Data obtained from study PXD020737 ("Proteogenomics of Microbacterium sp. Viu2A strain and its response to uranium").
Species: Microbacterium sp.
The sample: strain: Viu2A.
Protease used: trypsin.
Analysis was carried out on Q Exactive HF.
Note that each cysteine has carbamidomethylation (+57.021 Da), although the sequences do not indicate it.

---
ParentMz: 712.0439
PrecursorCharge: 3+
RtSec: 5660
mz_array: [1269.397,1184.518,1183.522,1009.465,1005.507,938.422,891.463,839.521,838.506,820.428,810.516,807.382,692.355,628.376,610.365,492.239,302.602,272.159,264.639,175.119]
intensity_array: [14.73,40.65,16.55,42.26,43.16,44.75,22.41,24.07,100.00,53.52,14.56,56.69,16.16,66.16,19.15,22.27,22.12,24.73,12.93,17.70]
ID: RISVATPLLSSAMDTVTESR
Conf.: 0.90
Modifications: none
Share of listed intensity explained: 65%
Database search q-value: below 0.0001
Residues the ladder does not order: R1-T6, P7-L8, T15-V16, T17-S19
Annotation: y1 +R = 175.119, y4 +TES = 492.239, y6 +TV = 692.355, y7 +D = 807.382, y8 +M = 938.422, y9 +A = 1009.465, y11 +SS = 1183.522, b6 = 628.376, b8 +PL = 838.506, b6-H2O = 610.365, a8 = 810.516, internal VAT = 272.159